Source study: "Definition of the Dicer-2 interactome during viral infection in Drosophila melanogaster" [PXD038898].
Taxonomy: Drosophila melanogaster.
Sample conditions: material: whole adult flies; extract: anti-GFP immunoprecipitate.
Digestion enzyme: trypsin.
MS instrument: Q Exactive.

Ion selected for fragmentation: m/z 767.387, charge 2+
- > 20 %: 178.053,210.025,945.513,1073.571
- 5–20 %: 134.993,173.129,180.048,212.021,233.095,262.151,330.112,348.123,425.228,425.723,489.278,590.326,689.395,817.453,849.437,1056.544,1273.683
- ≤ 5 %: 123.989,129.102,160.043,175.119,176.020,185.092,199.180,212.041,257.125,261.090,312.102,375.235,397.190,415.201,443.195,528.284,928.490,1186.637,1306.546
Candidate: EMSIQQQVTNISR
How sure: 99%
PTMs: none
Elemental formula: C62H108N20O23S
Theoretical neutral mass: 1532.7617 Da
Share of listed intensity explained: 37%
Taxon: Drosophila melanogaster
Order not fixed by the main ion series: E1-M2
Peak annotations: 175.119 y1 | 233.095 a2 | 261.090 b2 | 262.151 y2 | 330.112 b3-H2O | 348.123 b3 | 375.235 y3 | 443.195 b4-H2O | 489.278 y4 | 528.284 y9-H2O++ | 590.326 y5 | 689.395 y6 | 817.453 y7 | 928.490 y8-NH3 | 945.513 y8 | 1056.544 y9-NH3 | 1073.571 y9 | 1273.683 y11